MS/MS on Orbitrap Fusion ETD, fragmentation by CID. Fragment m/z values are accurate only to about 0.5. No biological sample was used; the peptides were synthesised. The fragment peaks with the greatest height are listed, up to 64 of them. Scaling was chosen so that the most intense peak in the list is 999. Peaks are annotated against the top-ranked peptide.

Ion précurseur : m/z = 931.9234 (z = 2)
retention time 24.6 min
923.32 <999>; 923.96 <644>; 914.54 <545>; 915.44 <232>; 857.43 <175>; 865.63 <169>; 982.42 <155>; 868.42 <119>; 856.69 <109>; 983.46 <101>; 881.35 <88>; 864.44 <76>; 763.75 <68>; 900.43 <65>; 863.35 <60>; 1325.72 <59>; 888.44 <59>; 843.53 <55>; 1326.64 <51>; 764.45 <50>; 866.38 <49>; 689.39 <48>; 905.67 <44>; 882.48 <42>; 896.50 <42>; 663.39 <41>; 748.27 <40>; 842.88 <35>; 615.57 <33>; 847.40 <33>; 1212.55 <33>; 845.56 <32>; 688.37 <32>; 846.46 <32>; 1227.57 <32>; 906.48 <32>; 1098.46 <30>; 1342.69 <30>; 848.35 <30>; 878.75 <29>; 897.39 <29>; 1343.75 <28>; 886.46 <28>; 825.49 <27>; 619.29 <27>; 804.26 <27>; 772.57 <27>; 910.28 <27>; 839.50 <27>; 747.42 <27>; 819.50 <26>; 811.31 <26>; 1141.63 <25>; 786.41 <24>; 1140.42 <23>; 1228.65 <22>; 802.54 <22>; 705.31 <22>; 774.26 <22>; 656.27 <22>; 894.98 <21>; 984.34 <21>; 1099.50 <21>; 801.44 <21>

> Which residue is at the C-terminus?
That is aspartate (D).

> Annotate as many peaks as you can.
619.29 = b5-17, 705.31 = b6-18, 748.27 = y6, 863.35 = b8-18, 864.44 = b8-17, 865.63 = b15^2, 881.35 = b8, 882.48 = b8 iso1, 923.32 = parent-18^2, 982.42 = y8, 983.46 = y8 iso1, 1098.46 = b10-17, 1099.50 = b10-17 iso1, 1140.42 = y10, 1212.55 = b11-17, 1227.57 = y11, 1228.65 = y11 iso1, 1325.72 = b12-17, 1326.64 = b12-17 iso1, 1342.69 = b12, 1343.75 = b12 iso1

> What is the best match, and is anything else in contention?
QLEHQSSAPHNISNWD, probability 0.99